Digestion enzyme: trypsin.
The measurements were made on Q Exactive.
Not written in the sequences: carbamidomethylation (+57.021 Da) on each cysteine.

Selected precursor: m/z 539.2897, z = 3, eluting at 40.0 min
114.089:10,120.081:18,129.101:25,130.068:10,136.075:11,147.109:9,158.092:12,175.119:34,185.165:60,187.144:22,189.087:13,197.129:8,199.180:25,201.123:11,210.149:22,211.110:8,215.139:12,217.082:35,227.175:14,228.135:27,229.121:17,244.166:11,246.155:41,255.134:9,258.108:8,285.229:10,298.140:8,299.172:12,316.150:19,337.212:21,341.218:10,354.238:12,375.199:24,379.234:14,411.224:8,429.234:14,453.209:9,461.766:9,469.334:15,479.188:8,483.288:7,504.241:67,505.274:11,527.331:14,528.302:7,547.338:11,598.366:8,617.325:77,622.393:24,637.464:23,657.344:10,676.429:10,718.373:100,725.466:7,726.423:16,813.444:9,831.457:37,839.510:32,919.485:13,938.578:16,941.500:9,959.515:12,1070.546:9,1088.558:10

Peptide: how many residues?
Residue count: 14.

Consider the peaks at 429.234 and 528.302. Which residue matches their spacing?
The residue mass of valine (V) is 99.068, which matches the gap of 99.068.

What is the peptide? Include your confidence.
LVSEVEQLTLEEAR (almost certain, 99%)

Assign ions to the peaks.
y6 (718.373), y5 (617.325), y4 (504.241), a2 (185.165), y2 (246.155), y7 (831.457), SE internal (217.082), y1 (175.119), y3 (375.199), LT-CO internal (187.144), VSE internal (316.150), EV internal (229.121), b4 (429.234), SE-CO internal (189.087), LT internal (215.139), y1-NH3 (158.092), y8 (959.515), EV-CO internal (201.123), b6 (657.344), y9 (1088.558), y9-H2O (1070.546), y7-H2O (813.444), y8-H2O (941.500), b4-H2O (411.224), EQ internal (258.108), LT-H2O internal (197.129), VSE-H2O internal (298.140), b5 (528.302)

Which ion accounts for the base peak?
At m/z 718.373 the ion is y6, which denotes the last 6 residues (TLEEAR), charge 1+.